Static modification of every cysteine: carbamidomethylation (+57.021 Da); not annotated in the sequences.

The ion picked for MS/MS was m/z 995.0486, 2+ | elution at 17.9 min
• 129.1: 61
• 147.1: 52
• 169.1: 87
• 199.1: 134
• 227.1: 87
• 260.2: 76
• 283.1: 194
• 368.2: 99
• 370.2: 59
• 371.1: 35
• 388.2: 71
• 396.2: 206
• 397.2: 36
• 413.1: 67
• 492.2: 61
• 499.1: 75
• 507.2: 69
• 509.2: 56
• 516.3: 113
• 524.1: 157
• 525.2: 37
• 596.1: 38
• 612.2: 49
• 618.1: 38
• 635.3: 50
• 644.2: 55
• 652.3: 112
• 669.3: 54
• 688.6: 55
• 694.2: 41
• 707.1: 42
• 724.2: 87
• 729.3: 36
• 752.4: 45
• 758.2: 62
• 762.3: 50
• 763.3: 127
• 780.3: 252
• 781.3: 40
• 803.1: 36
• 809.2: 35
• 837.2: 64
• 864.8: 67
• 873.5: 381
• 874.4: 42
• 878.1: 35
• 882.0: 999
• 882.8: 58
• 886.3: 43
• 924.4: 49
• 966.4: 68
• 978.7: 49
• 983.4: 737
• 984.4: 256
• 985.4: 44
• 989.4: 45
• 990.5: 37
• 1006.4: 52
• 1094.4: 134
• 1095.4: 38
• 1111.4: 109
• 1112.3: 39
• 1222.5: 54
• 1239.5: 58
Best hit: IIPANLQQQPQNQQQIK, 99%
Monoisotopic mass: 1988.0803 Da
Precursor error: +1.2 ppm
Intensity explained: 51%
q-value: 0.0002
Species: Drosophila melanogaster
Observed mass: 1988.083 Da
Order not fixed by the main ion series: P3-N5, L6-Q7, Q11-N12
Fragment annotation: 882.0 y(15)²⁺; 983.4 y(8); 984.4 y(8) isotope; 199.1 a(2); 1094.4 y(9)-NH3; 516.3 y(4); 1111.4 y(9); 227.1 b(2); 260.2 y(2); 388.2 y(3); 966.4 y(8)-NH3; 129.1 y(1)-H2O; 370.2 y(3)-H2O; 1239.5 y(10); 509.2 b(5); 644.2 y(5); 147.1 y(1); 1006.4 b(9); 989.4 b(9)-NH3; 886.3 y(7); 1112.3 y(9) isotope; 1095.4 y(9)-NH3 isotope

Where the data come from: The study covers Drosophila melanogaster and Homo sapiens. Digest: trypsin. Analysis was carried out on Orbitrap Fusion. The fragment scans are low resolution (about ±0.5 m/z).